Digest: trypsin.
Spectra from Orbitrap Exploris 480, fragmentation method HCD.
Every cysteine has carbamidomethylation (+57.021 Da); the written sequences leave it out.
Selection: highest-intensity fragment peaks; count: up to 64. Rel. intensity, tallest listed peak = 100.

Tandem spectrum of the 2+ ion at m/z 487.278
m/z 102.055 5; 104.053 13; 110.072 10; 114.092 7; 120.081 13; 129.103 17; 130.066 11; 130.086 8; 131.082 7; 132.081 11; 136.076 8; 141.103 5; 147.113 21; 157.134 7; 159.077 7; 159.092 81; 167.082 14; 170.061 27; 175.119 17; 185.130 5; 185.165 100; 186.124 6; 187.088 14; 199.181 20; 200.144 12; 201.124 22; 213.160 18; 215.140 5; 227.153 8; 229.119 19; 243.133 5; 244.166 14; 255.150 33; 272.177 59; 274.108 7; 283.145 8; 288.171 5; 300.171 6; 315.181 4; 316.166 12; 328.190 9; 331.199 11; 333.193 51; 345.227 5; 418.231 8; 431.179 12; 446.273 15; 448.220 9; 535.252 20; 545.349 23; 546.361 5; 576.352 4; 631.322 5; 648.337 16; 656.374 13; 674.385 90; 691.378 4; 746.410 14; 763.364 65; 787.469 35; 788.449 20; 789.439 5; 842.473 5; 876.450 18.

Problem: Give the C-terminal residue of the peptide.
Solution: The residue is arginine (R).

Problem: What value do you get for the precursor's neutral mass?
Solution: The m/z less the proton mass (1.00728), all multiplied by 2, is 972.541 Da.

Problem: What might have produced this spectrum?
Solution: WIEVTGIR, probability 99%

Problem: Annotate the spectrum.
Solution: 175.119: y1, 345.227: y3, 446.273: y4, 545.349: y5, 674.385: y6, 787.469: y7, 300.171: b2, 656.374: y6-H2O, 272.177: a2, 102.055: imm E, 159.092: imm W